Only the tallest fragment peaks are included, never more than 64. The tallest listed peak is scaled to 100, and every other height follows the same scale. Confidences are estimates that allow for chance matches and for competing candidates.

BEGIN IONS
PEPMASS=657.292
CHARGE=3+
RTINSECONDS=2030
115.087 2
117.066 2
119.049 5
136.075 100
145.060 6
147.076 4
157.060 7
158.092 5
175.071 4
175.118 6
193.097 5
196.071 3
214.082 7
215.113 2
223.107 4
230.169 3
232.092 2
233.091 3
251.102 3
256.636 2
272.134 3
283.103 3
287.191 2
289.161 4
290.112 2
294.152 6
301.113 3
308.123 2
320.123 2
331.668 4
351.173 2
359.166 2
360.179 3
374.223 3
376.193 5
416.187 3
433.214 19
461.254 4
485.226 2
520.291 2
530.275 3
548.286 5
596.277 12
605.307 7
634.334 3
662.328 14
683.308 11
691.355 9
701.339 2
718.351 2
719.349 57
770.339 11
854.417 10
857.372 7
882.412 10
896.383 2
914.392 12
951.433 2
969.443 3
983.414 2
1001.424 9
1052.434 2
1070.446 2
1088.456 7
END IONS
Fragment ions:
y1 +R: 175.118
y3 +GG: 289.161
y4 +S: 376.193
y5 +G: 433.214
y6 +Y: 596.277
y7 +S: 683.308
y8 +S: 770.339
y9 +S: 857.372
y10 +G: 914.392
y11 +S: 1001.424
y12 +S: 1088.456
b1 +(+229.16)-G: 287.191
b2 +S: 374.223
b3 +S: 461.254
b4 +S: 548.286
b5 +G: 605.307
b6 +G: 662.328
b7 +G: 719.349
b8 +Y: 882.412
b9 +S: 969.443
y1-NH3: 158.092
y2-NH3: 215.113
y3-NH3: 272.134
y4-NH3: 359.166
y5-NH3: 416.187
y10-H2O: 896.383
y11-H2O: 983.414
y12-H2O: 1070.446
b4-H2O: 530.275
b7-H2O: 701.339
b9-H2O: 951.433
a4: 520.291
a6: 634.334
a7: 691.355
a8: 854.417
int SG-CO: 117.066
int SG: 145.060
int SS-CO: 147.076
int SS-H2O: 157.060
int SS: 175.071
int SSG-H2O: 214.082
int YS-CO: 223.107
int SSG: 232.092
int YS-H2O: 233.091
int YS: 251.102
int GYS-H2O: 290.112
int GYS: 308.123
imm. Y: 136.075
tag ion: 230.169
Interpretation: (+229.16)-GSSSGGGYSSGSSSYGSGGR
Match probability: 0.99
Modified residues: a TMT 6/10/11-plex tag on the N-terminus; Molecular formula: C75[13C]4H121N24[15N]O34; Cleavages seen: 18 of 19; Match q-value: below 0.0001; Species: Homo sapiens; Observed mass: 1968.854 Da; Residues whose order the peaks leave open: none

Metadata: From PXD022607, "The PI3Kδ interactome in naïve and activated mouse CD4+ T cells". Taxon: Mus musculus. Affinity purification of biotin-tagged PI3K p110δ from primary mouse CD4+ T cells, compared with control purifications from BirA-only mice, identifies the p110δ interactome. Purifications from unstimulated and TCR-stimulated cells were compared, and the interactome of naïve CD4+ T cells was compared with that of IL-2-expanded T cell blasts. Three independent experiments were TMT10plex-labelled and pooled. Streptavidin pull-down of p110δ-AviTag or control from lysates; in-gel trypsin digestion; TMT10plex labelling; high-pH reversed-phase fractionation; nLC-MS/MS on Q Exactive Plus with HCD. Recorded for this sample: material: CD4+ T cell blasts; extract: streptavidin affinity purification; mixed: p110δ-AviTag vs control pull-down, unstimulated vs TCR-stimulated. Digestion: trypsin. Mass spectrometer: Q Exactive Plus. Fragmentation method: HCD.